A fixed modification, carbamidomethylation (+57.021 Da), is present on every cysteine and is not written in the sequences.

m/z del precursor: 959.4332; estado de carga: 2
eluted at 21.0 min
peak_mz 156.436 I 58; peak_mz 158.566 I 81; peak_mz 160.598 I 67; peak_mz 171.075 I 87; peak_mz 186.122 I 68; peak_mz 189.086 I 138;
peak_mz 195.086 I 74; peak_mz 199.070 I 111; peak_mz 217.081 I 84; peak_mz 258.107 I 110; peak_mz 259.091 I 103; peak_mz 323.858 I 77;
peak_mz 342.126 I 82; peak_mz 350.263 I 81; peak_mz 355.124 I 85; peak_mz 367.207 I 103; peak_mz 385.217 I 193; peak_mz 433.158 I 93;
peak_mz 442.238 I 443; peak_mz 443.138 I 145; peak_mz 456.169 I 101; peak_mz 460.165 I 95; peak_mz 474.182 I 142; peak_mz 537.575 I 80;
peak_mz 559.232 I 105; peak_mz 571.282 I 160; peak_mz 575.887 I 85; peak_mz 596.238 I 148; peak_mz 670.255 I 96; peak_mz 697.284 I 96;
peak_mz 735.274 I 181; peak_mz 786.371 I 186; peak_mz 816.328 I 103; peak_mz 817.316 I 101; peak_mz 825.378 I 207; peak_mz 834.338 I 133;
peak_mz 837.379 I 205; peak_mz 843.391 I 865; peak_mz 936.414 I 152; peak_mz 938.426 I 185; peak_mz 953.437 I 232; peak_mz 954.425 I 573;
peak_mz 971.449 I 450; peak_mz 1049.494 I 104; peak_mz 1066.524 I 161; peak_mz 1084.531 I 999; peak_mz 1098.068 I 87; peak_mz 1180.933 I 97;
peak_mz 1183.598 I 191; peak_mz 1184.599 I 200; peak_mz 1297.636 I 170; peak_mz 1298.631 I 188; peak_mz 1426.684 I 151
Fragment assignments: 385.217: y3, 442.238: y4, 571.282: y5, 786.371: y7, 843.391: y8, 971.449: y9, 1084.531: y10, 1183.598: y11, 1297.636: y12, 1426.684: y13, 189.086: b2, 735.274: b7, 834.338: b8, 367.207: y3-H2O, 825.378: y8-H2O, 953.437: y9-H2O, 954.425: y9-NH3, 1066.524: y10-H2O, 171.075: b2-H2O, 258.107: b3-H2O, 474.182: b5-H2O, 816.328: b8-H2O, 817.316: b8-NH3, 195.086: int(GH), 199.070: int(SE-H2O), 217.081: int(SE), 259.091: int(EE), 460.165: int(SEEN), 1184.599: y11 isotope, 1298.631: y12 isotope
Best match: TSSSEENVIQGSQEGHTK
Reliability: 99%
Precursor error: -10.1 ppm | Bonds covered: 11 of 17 | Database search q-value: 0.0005 | Protein: Ferredoxin (Fjoh_1048, A5FL38) | Neutral mass: 1916.852 Da | Cleavage: one end was not made by the enzyme

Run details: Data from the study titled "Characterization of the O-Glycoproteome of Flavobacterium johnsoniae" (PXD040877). The sample was obtained from Flavobacterium johnsoniae UW101. Peptides were produced with trypsin as the protease. The mass spectrometer was Orbitrap Fusion Lumos.